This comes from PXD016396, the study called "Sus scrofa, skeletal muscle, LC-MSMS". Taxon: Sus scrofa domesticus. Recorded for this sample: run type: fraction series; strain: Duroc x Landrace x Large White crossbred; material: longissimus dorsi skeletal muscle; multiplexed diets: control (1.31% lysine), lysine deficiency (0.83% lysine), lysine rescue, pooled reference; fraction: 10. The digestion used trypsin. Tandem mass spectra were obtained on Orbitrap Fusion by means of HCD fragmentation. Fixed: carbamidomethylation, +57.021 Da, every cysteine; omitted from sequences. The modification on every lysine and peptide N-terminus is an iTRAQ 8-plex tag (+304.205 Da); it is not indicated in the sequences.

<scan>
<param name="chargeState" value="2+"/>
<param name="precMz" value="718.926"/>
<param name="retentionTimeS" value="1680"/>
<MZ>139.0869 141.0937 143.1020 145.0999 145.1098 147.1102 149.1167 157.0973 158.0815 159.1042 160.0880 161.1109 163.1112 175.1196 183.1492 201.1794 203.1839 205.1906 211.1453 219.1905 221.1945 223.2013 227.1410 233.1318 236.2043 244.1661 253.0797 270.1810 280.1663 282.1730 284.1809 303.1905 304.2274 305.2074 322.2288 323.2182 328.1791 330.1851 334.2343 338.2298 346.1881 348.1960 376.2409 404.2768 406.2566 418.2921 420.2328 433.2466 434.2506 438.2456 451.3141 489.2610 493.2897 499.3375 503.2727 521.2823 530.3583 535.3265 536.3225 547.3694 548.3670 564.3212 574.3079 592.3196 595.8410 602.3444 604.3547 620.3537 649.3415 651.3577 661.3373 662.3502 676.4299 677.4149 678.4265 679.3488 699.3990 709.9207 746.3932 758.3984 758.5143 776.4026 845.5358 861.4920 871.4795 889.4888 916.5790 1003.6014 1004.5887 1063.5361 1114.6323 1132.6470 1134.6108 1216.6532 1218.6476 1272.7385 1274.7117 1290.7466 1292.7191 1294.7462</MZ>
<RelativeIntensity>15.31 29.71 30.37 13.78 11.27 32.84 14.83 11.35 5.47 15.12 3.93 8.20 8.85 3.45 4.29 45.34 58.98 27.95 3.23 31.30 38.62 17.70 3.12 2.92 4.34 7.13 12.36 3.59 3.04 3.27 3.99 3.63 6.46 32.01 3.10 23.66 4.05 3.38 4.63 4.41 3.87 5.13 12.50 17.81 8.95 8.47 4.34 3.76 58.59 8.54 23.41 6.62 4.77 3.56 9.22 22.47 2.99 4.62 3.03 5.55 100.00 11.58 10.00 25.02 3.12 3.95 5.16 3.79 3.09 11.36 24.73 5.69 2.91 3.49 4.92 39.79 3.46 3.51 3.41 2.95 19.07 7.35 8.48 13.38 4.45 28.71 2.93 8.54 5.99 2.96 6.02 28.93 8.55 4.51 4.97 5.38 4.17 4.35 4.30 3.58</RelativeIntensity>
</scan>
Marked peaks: 451.3141 y1 | 548.3670 y2 | 845.5358 y5 | 916.5790 y6 | 1003.6014 y7 | 434.2506 b1 | 521.2823 b2 | 592.3196 b3 | 679.3488 b4 | 776.4026 b5 | 889.4888 b6 | 530.3583 y2-H2O | 503.2727 b2-H2O | 574.3079 b3-H2O | 661.3373 b4-H2O | 758.3984 b5-H2O | 871.4795 b6-H2O | 406.2566 a1 | 493.2897 a2 | 564.3212 a3 | 651.3577 a4 | 861.4920 a6 | 709.9207 prec-H2O^2
Sequence: ESASPLPK, probability 0.99
Modified residues: only the fixed ones
Formula: C50[13C]14H109N15[15N]2O19
Monoisotopic mass: 1435.8496 Da
Share of listed intensity explained: 35%
Observed mass: 1435.837 Da
Residues whose order the peaks leave open: none